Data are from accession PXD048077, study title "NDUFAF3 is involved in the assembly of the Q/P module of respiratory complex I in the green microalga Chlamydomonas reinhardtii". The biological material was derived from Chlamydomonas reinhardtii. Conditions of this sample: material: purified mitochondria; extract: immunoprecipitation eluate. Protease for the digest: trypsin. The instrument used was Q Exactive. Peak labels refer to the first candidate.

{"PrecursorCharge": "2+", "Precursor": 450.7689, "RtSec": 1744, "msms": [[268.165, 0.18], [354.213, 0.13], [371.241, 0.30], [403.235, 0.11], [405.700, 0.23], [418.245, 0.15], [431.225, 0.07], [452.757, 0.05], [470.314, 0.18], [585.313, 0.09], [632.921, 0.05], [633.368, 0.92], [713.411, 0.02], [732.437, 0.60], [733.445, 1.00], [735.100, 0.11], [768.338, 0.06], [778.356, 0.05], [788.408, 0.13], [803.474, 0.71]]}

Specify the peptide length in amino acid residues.
8 residues in total.

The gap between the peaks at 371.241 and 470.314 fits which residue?
The distance between the peaks is 99.073, which fits the residue mass of valine (V), 99.068.

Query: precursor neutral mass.
Mass (neutral) 899.523 Da, computed as (m/z − 1.00728) × 2.

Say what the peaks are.
y3: 371.241
y4: 470.314
y5: 633.368
y7: 803.474
b3: 268.165
b4: 431.225
y3-NH3: 354.213
a4: 403.235

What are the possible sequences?
PLGYVVPR
Certainty: 95%
Other candidates: none

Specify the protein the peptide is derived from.
Cytochrome c oxidase subunit (COX90, Q8LK22), residues 26 to 33.

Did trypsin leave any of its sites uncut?
None.

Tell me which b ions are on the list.
b3 and b4.